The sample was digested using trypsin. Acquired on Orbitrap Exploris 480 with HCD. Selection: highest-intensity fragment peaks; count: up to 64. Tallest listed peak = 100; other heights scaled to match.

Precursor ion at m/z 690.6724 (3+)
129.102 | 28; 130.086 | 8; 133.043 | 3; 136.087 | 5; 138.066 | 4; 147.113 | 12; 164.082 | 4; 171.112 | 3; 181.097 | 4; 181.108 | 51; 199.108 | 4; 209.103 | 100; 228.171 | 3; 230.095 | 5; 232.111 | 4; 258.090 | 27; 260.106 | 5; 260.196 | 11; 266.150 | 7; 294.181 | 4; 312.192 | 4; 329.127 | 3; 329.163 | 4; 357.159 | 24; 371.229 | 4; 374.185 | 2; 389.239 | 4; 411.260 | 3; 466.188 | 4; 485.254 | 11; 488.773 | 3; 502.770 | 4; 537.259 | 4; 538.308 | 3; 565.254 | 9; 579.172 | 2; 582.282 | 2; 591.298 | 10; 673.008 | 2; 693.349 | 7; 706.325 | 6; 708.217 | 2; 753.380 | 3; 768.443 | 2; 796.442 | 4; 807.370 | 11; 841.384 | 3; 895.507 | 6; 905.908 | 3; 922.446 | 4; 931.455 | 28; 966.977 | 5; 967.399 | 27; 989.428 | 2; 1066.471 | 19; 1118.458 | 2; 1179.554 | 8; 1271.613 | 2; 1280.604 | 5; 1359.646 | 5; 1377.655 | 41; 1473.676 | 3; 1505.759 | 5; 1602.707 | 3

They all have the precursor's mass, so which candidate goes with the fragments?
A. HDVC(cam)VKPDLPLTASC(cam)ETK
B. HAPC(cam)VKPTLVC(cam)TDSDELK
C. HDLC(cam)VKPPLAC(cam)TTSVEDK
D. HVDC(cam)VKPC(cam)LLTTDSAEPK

B, namely HAPC(cam)VKPTLVC(cam)TDSDELK.

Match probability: 99%
Matched peaks: 147.113 -> y1, 260.196 -> y2, 389.239 -> y3, 591.298 -> y5, 706.325 -> y6, 807.370 -> y7, 967.399 -> y8, 1066.471 -> y9, 1179.554 -> y10, 1280.604 -> y11, 1377.655 -> y12, 1505.759 -> y13, 753.380 -> y13++, 931.455 -> y16++, 966.977 -> y17++, 209.103 -> b2, 466.188 -> b4, 565.254 -> b5, 693.349 -> b6, 502.770 -> b9++, 841.384 -> b15++, 905.908 -> b16++, 129.102 -> y1-H2O, 130.086 -> y1-NH3, 371.229 -> y3-H2O, 1359.646 -> y12-H2O, 922.446 -> y16-H2O++, 181.108 -> a2, 537.259 -> a5, 171.112 -> internal PT-CO, 181.097 -> internal PT-H2O, 199.108 -> internal PT, 228.171 -> internal VK, 230.095 -> internal PC(cam)-CO, 232.111 -> internal C(cam)V-CO, 258.090 -> internal PC(cam), 260.106 -> internal C(cam)V, 294.181 -> internal PTL-H2O, 312.192 -> internal PTL, 329.127 -> internal APC(cam), 357.159 -> internal PC(cam)V, 411.260 -> internal PTLV, 485.254 -> internal PC(cam)VK, 133.043 -> imm C(cam)